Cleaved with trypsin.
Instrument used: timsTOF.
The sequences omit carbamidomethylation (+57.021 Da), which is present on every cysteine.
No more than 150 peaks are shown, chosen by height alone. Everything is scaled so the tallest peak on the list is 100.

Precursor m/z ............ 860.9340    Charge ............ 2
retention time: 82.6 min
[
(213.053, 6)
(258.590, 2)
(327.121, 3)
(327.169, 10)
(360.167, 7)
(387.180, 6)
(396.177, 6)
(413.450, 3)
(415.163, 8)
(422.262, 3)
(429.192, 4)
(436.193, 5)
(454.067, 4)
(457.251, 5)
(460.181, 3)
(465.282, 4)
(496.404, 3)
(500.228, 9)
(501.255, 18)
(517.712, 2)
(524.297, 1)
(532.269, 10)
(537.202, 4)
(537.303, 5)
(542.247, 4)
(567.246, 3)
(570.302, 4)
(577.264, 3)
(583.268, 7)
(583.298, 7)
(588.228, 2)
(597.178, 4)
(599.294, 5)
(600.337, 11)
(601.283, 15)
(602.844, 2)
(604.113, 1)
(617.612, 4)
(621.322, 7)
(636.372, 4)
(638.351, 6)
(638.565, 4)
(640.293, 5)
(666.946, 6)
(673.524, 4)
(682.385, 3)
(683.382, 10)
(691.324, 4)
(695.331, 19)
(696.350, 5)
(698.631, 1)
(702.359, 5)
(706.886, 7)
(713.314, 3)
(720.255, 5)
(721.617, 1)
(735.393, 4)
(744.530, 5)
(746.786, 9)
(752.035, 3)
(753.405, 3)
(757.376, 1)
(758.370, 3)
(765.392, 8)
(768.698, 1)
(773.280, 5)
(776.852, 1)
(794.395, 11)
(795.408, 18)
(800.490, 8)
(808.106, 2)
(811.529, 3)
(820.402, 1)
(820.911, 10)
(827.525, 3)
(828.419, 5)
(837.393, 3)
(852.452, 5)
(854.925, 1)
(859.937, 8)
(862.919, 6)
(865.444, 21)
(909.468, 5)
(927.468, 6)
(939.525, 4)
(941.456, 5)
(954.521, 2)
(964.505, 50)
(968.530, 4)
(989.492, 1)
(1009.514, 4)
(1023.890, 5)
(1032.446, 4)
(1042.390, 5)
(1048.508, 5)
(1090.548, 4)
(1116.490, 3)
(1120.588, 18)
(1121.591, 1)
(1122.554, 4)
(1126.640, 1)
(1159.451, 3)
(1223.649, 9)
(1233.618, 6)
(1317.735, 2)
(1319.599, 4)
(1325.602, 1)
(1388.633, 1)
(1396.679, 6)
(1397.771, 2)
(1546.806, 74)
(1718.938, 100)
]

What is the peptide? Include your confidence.
SSPDLTGVVAVYEDLR
Match probability: 99%

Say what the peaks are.
1546.806 -> y14+, 964.505 -> y8+, 865.444 -> y7+, 695.331 -> y5+, 1120.588 -> y10+, 601.283 -> b6+, 794.395 -> y6+, 532.269 -> y4+, 500.228 -> b5+, 765.392 -> y14-NH3++, 583.268 -> b6-H2O+, 927.468 -> b10+, 640.293 -> b7-H2O+, 909.468 -> b10-H2O+, 757.376 -> b8+, 1121.591 -> y10+ M+1

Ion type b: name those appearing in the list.
b5, b6, b8 and b10.

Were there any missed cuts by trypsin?
None present.